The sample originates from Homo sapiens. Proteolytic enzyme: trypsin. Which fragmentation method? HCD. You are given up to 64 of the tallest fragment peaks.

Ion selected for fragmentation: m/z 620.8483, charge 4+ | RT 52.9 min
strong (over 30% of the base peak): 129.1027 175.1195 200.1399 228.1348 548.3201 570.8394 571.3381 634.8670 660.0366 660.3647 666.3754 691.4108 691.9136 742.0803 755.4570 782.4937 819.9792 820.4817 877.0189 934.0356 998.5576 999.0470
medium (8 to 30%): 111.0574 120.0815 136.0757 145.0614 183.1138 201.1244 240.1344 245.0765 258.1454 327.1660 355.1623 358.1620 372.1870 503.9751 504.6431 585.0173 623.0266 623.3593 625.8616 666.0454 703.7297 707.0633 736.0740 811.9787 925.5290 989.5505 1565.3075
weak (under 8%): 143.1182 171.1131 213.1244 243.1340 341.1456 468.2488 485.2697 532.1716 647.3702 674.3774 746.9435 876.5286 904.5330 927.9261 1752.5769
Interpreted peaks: y1 = 175.1195, y7 = 782.4937, y10++ = 570.8394, y11++ = 634.8670, y12++ = 691.4108, y13++ = 755.4570, y13+++ = 503.9751, y14++ = 819.9792, y15++ = 876.5286, y16++ = 934.0356, y16+++ = 623.0266, y17++ = 998.5576, y17+++ = 666.0454, y18+++ = 703.7297, b2 = 145.0614, b3 = 258.1454, b4 = 372.1870, b5 = 485.2697, y13-NH3++ = 746.9435, y16-NH3++ = 925.5290, y17-H2O++ = 989.5505, b3-H2O = 240.1344, b4-NH3 = 355.1623, b5-NH3 = 468.2488, GL-CO internal = 143.1182, GL internal = 171.1131, LN-CO internal = 200.1399, LN internal = 228.1348, IE internal = 243.1340, ED internal = 245.0765, IED internal = 358.1620, y10++ isotope = 571.3381, y16+++ isotope = 623.3593, y12++ isotope = 691.9136, y14++ isotope = 820.4817
Candidate peptides:
* SGLNIEDLEKLQMARPNILGLR, 99%
Modifications: none
Chemical formula: C107H186N32O33S
Mass error: +2.4 ppm
Explained intensity: 67%
Bond coverage: 13 of 21
Taxon: Homo sapiens
Measured neutral mass: 2479.364 Da
Residues whose order the peaks leave open: S1-G2, M13-R15, P16-L21